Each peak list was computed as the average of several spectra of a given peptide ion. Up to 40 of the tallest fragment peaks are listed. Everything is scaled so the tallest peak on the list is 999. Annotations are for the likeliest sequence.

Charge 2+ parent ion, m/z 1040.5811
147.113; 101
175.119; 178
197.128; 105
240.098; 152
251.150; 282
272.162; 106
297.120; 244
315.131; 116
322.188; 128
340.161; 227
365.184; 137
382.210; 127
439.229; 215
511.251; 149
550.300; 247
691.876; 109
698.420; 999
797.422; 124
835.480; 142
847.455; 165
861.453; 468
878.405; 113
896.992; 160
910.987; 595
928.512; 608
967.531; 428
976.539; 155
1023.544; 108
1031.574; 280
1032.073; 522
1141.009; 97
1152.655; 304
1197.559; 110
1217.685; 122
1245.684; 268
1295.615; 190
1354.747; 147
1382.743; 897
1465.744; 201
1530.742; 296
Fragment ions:
- y1, 147.113
- internal-LH, 251.150
- internal-PNQ, 340.161
- internal-PNQV, 439.229
- b12^2, 691.876
- y6, 698.420
- b14^2, 797.422
- y7, 835.480
- b15^2, 861.453
- b16^2, 910.987
- b8, 928.512
- b17^2, 967.531
- prec-H2O^2, 1031.574
- prec-NH3^2, 1032.073
- y10, 1152.655
- a11, 1217.685
- b11, 1245.684
- a12, 1354.747
- b12, 1382.743
ID: RVELITTDGFLHPNQVLK - 90%
PTMs: none | Organism: Escherichia coli

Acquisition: Species of origin: Escherichia coli. These are HCD spectra.